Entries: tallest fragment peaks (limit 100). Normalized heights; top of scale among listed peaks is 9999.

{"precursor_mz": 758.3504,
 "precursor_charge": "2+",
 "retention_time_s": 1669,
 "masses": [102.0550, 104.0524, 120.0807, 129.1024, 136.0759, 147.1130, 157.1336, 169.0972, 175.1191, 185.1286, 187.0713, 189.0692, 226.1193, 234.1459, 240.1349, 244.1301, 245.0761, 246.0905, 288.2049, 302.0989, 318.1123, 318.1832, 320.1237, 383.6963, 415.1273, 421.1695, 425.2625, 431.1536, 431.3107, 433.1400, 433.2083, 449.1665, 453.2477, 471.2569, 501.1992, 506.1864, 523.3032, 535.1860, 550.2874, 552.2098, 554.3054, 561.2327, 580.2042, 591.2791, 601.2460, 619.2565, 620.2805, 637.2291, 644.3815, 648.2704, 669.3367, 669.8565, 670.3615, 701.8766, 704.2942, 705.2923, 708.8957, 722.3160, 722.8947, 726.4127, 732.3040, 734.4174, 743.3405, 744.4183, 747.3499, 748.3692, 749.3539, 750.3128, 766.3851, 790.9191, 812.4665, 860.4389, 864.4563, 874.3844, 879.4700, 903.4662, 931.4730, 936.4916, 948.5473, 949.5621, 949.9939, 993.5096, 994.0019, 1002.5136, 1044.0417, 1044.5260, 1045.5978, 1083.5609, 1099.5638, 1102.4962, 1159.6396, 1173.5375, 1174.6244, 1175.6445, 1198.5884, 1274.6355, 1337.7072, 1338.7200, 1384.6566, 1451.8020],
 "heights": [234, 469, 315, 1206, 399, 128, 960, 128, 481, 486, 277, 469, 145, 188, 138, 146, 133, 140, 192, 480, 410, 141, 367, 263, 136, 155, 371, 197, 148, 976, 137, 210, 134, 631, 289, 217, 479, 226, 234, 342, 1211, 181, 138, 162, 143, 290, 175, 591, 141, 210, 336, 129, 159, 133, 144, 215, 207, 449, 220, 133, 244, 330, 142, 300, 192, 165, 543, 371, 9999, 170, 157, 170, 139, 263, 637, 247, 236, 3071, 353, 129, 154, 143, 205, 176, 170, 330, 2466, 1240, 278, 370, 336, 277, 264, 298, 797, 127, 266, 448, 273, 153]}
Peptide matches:
1. MGEDFGIPDEHIR - high
Mods: none; Theoretical neutral mass: 1514.6824 Da; Precursor mass error: +2.6 ppm; Matched intensity: 58%; Taxon: Cellulophaga lytica; Neutral mass: 1514.686 Da
Peak annotations: imm(E) = 102.0550; imm(M) = 104.0524; imm(F) = 120.0807; y1 = 175.1191; internal-GE = 187.0713; b2 = 189.0692; internal-ED = 245.0761; y2 = 288.2049; internal-GED = 302.0989; b3 = 318.1123; internal-FGI = 318.1832; internal-DFG = 320.1237; y6^2+ = 383.6963; b4-H2O = 415.1273; y3 = 425.2625; b4 = 433.1400; internal-DFGI = 433.2083; internal-GEDF = 449.1665; a5 = 552.2098; y4 = 554.3054; b5 = 580.2042; y10-NH3^2+ = 591.2791; b6 = 637.2291; y5 = 669.3367; a7 = 722.3160; b7-H2O = 732.3040; y6-H2O = 748.3692; b7 = 750.3128; y6 = 766.3851; y7 = 879.4700; y8 = 936.4916; y9 = 1083.5609; y10 = 1198.5884; y12 = 1384.6566

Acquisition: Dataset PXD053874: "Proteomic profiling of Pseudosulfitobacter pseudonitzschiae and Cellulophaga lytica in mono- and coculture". Species listed for the study: Cellulophaga lytica and Pseudosulfitobacter pseudonitzschiae. Sample details: material: cells from agar colonies; medium: RMAR agar (1.2% agar). Digested with trypsin. These are HCD spectra acquired on Orbitrap Exploris 480.